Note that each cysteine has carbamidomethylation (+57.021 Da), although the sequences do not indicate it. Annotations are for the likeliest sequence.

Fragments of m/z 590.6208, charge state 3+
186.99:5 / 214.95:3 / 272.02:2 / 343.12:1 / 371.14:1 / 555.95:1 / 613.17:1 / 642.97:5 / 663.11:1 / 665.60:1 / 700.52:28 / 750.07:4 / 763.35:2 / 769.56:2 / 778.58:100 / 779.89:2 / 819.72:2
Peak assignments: 186.99 -> a2 | 214.95 -> b2 | 272.02 -> b3 | 371.14 -> b4 | 642.97 -> y11^2+ | 700.52 -> y12^2+ | 750.07 -> y13^2+ | 778.58 -> y14^2+
Candidate: DVGVDGSLVEHYPHFV (0.90)
Mods: none
Molecular formula: C81H116N20O25
Calculated mass: 1768.8420 Da
Precursor error: -0.8 ppm
Bond coverage: 4 of 15
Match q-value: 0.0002
Neutral mass: 1768.841 Da
Residues the ladder does not order: D1-V2, G6-V16

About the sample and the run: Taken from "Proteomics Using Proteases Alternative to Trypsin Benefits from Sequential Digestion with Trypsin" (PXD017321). The sample was prepared from Schizosaccharomyces pombe OY26. The study compares proteases alternative to trypsin (elastase, AspN, GluC, chymotrypsin, proteinase K), alone or in sequential digestion with trypsin, for protein identification and sequence coverage in fission yeast whole cell lysates. The runs deposited here are replicate digests of one lysate with AspN or GluC. Digestion of the proteins employed Asp-N. Instrument and fragmentation method: LTQ Orbitrap Elite, CID. Fragment masses are of low resolution, good to about 0.5 m/z.